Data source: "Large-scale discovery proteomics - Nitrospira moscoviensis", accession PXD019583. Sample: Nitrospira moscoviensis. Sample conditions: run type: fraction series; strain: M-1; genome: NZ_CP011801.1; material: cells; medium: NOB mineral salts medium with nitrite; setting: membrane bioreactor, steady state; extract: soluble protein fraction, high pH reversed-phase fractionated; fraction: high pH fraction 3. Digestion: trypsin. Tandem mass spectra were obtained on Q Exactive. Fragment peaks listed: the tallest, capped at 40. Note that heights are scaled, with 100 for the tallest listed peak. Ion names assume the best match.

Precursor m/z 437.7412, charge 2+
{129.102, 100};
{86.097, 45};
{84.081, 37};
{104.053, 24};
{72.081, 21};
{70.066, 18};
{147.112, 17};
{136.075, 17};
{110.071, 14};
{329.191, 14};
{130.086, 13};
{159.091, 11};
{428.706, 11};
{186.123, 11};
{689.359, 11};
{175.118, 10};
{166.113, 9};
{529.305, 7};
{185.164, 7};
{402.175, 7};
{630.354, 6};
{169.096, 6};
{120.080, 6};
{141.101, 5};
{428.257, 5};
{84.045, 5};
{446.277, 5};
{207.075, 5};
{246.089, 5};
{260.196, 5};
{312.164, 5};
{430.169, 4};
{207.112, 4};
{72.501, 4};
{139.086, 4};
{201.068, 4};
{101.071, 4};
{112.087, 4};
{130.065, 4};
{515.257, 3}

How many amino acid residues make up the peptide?
Residue count: 8.

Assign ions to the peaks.
y1+ +K = 147.112, y2+ +L = 260.196, y3+ +W = 446.277, y6+ +AGD = 689.359, b2+ +GK = 186.123, y1-H2O+ = 129.102, y1-NH3+ = 130.086, b2-NH3+ = 169.096, int. AGDW = 430.169, Imm-K-NH3 = 84.081, Imm-L/I = 86.097, Imm-W = 159.091

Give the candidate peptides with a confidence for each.
* GKAGDWLK | high, 98%